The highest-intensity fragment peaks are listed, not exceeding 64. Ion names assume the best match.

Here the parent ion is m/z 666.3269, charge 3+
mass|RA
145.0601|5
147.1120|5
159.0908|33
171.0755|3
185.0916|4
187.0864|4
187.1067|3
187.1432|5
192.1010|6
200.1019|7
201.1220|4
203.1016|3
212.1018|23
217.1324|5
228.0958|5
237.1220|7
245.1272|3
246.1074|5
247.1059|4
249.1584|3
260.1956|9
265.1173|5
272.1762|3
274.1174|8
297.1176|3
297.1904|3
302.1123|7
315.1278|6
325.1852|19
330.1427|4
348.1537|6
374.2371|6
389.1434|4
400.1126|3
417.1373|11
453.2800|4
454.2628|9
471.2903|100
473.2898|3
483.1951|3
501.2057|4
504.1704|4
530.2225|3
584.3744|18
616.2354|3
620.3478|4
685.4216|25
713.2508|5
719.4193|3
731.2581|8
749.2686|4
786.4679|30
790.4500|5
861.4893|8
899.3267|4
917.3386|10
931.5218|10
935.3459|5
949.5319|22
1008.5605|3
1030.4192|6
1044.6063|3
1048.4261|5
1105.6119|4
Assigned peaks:
- y1 +K, 147.1120
- y2 +L, 260.1956
- y3 +N, 374.2371
- y4 +P, 471.2903
- y5 +L, 584.3744
- y6 +T, 685.4216
- y7 +T, 786.4679
- y8 +Y, 949.5319
- b2 +SG, 145.0601
- b3 +T, 246.1074
- b7, 749.2686
- b8 +W, 935.3459
- b9 +L, 1048.4261
- y4-18, 453.2800
- y4-17, 454.2628
- y8-18, 931.5218
- y9-18, 1044.6063
- b3-18, 228.0958
- b4-18, 315.1278
- b5-18, 501.2057
- b6-18, 616.2354
- b7-18, 731.2581
- b8-18, 917.3386
- b9-18, 1030.4192
- internal TT-18, 185.0916
- internal TT, 203.1016
- internal PN, 212.1018
- internal YT-28, 237.1220
- internal YT-18, 247.1059
- internal YT, 265.1173
- internal SW, 274.1174
- internal WD, 302.1123
- internal LPN, 325.1852
- internal SWD, 389.1434
- internal WDD, 417.1373
- internal SWDD, 504.1704
- internal DDWL, 530.2225
- immonium W, 159.0908
Possible sequences:
1. SGTSWDDWLYTTLPNLK, probability 0.99
Modified residues: none | Chemical formula: C92H133N21O29 | Theoretical neutral mass: 1995.9578 Da | Precursor error: +0.5 ppm | Bonds covered: 12 of 16 | From protein: Flavodoxin-like domain-containing protein (PTTT1_LOCUS35102, A0A8J9X989) | Organism: Phaeodactylum tricornutum | Neutral mass: 1995.959 Da

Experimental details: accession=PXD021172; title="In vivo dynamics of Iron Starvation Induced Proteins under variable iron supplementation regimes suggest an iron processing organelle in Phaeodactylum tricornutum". In terms of species, the sample is from Phaeodactylum tricornutum. Experimental condition: material: cells. Enzymatic digestion was performed using trypsin. For these measurements the instrument was Q Exactive Plus.